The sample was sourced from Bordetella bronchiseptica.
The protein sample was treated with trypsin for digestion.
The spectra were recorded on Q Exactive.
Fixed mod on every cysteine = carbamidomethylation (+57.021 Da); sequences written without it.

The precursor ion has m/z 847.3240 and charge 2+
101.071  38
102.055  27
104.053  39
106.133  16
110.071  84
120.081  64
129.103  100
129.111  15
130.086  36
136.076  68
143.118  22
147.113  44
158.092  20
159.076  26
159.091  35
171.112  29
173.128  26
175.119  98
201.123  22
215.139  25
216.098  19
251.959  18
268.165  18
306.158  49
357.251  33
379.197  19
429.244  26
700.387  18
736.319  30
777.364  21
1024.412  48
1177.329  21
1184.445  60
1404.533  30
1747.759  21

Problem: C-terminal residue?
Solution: Arginine, symbol R.

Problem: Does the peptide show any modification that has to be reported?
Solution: No modifications to list.

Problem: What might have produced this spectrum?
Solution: ASMGYCGCASIDDMR, probability 99%

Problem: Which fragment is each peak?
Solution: Imm-M 104.053; Imm-Y 136.076; y1-NH3 158.092; b2 159.076; y1 175.119; y2 306.158; y6 736.319; y9 1024.412; y10 1184.445; y12 1404.533

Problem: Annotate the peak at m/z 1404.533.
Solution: The signal at m/z 1404.533 is annotated y12: the last 12 residues (GYCGCASIDDMR), charge 1+.